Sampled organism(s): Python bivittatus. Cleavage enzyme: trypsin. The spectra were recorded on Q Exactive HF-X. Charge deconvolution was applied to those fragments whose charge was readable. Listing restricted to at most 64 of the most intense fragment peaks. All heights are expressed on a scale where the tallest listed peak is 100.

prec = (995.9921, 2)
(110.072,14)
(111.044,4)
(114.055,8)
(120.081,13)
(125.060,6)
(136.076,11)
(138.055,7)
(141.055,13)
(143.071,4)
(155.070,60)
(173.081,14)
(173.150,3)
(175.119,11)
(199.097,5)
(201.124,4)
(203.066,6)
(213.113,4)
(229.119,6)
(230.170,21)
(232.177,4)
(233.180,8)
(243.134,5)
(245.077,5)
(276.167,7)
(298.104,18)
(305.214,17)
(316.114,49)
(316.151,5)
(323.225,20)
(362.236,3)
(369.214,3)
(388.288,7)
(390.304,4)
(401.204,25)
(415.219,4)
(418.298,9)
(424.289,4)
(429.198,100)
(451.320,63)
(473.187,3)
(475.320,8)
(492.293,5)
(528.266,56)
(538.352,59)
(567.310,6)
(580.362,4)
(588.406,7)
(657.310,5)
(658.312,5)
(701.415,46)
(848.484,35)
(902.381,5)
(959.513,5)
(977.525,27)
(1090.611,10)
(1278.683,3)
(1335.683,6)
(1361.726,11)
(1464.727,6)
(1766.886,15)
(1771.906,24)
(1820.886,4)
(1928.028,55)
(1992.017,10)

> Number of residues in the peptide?
14 residues in total.

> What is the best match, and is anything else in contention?
(+42.01)-ASDLVEDELEFYSK(+304.21)
Reliability: 99%

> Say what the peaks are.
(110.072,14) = ?
(111.044,4) = ?
(114.055,8) = b1
(120.081,13) = imm(F)
(125.060,6) = ?
(136.076,11) = imm(Y)
(138.055,7) = ?
(141.055,13) = ?
(143.071,4) = ?
(155.070,60) = ?
(173.081,14) = ?
(173.150,3) = ?
(175.119,11) = ?
(199.097,5) = ?
(201.124,4) = internal-DL-CO
(203.066,6) = internal-SD
(213.113,4) = ?
(229.119,6) = internal-DL
(230.170,21) = ?
(232.177,4) = ?
(233.180,8) = ?
(243.134,5) = internal-EL
(245.077,5) = internal-ED
(276.167,7) = ?
(298.104,18) = b3-H2O
(305.214,17) = whole tag
(316.114,49) = b3
(316.151,5) = internal-SDL
(323.225,20) = ?
(362.236,3) = ?
(369.214,3) = ?
(388.288,7) = ?
(390.304,4) = ?
(401.204,25) = a4
(415.219,4) = internal-SDLV
(418.298,9) = ?
(424.289,4) = ?
(429.198,100) = b4
(451.320,63) = y1
(473.187,3) = internal-VEDE
(475.320,8) = ?
(492.293,5) = ?
(528.266,56) = b5
(538.352,59) = y2
(567.310,6) = ?
(580.362,4) = ?
(588.406,7) = ?
(657.310,5) = b6
(658.312,5) = ?
(701.415,46) = y3
(848.484,35) = y4
(902.381,5) = ?
(959.513,5) = y5-H2O
(977.525,27) = y5
(1090.611,10) = y6
(1278.683,3) = ?
(1335.683,6) = ?
(1361.726,11) = ?
(1464.727,6) = ?
(1766.886,15) = ?
(1771.906,24) = ?
(1820.886,4) = ?
(1928.028,55) = ?
(1992.017,10) = ?

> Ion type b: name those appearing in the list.
b1, b3, b4, b5 and b6.

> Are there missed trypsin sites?
No missed cleavages.

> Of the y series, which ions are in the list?
y1, y2, y3, y4, y5 and y6.